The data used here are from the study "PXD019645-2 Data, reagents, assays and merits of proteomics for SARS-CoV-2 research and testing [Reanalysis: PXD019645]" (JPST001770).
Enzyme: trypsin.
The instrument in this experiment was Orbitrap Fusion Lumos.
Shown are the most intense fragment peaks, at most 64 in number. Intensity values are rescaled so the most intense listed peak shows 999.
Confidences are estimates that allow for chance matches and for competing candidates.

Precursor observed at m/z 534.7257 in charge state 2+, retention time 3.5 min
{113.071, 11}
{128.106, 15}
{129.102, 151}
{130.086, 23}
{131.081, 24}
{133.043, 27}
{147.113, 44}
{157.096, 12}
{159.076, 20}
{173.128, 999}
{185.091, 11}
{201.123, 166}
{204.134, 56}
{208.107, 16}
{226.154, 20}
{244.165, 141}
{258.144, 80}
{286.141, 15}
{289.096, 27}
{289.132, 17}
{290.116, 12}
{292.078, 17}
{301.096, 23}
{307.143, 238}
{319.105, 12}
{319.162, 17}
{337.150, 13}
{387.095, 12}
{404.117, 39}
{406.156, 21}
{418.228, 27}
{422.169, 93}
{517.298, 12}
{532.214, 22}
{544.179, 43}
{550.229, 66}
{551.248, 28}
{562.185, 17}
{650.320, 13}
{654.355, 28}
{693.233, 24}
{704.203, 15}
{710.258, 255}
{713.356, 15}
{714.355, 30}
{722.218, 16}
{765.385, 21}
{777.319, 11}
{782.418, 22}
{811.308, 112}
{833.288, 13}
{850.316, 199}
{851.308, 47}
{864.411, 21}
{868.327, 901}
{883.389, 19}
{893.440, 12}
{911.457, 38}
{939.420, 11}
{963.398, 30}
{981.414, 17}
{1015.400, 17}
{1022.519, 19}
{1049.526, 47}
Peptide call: SLGTC[+57.0215]QDC[+57.0215]K
Confidence: 0.99
Mods: carbamidomethylation on C5 and carbamidomethylation on C8
Elemental formula: C40H69N13O17S2
Theoretical neutral mass: 1067.4376 Da
Precursor mass error: -0.7 ppm
Share of listed intensity explained: 80%
Bond coverage: 8 of 8
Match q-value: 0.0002
Residues the ladder does not order: none
Labelled peaks: 147.11 = y1; 307.14 = y2; 422.17 = y3; 550.23 = y4; 710.26 = y5; 811.31 = y6; 406.16 = y6++; 868.33 = y7; 981.41 = y8; 201.12 = b2; 258.14 = b3; 129.10 = y1-H2O; 130.09 = y1-NH3; 289.13 = y2-H2O; 290.12 = y2-NH3; 532.21 = y4-H2O; 693.23 = y5-NH3; 850.32 = y7-H2O; 851.31 = y7-NH3; 963.40 = y8-H2O; 173.13 = a2; 131.08 = internal GT-CO; 159.08 = internal GT; 289.10 = internal C[+57.0215]Q; 301.10 = internal GTC[+57.0215]-H2O; 319.11 = internal GTC[+57.0215]; 133.04 = C(cam) immonium